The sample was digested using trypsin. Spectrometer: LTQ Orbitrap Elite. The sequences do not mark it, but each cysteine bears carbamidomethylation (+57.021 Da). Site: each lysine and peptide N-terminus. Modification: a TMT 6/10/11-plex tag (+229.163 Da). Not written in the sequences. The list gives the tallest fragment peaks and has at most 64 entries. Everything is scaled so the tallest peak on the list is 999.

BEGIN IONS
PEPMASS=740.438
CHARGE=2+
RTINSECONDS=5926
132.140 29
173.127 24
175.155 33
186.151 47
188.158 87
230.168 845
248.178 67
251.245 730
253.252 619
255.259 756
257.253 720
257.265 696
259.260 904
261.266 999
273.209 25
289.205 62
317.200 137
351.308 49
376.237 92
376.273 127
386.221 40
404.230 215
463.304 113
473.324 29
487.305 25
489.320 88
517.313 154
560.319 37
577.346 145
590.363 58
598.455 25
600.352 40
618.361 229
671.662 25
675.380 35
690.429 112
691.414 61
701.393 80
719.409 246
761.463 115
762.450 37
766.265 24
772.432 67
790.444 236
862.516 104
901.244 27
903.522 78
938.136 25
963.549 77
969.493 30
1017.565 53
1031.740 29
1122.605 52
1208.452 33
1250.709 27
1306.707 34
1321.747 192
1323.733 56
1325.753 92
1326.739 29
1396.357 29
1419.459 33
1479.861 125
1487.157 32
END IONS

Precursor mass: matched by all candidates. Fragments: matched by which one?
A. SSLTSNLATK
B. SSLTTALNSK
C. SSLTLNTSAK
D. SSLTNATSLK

Choose B, SSLTTALNSK. Series b and y, matched ions: 7 for A, 14 for B, 7 for C and 7 for D.

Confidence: almost certain
Fragment matches: y1 = 376.273; y2 = 463.304; y3 = 577.346; y4 = 690.429; y5 = 761.463; y6 = 862.516; b1 = 317.200; b2 = 404.230; b3 = 517.313; b4 = 618.361; b5 = 719.409; b6 = 790.444; b7 = 903.522; b8 = 1017.565; y3-NH3 = 560.319; b2-H2O = 386.221; b4-H2O = 600.352; b5-H2O = 701.393; b6-H2O = 772.432; a1 = 289.205; a2 = 376.237; a3 = 489.320; a4 = 590.363; a5 = 691.414; a6 = 762.450; parent = 1479.861; whole tag = 230.168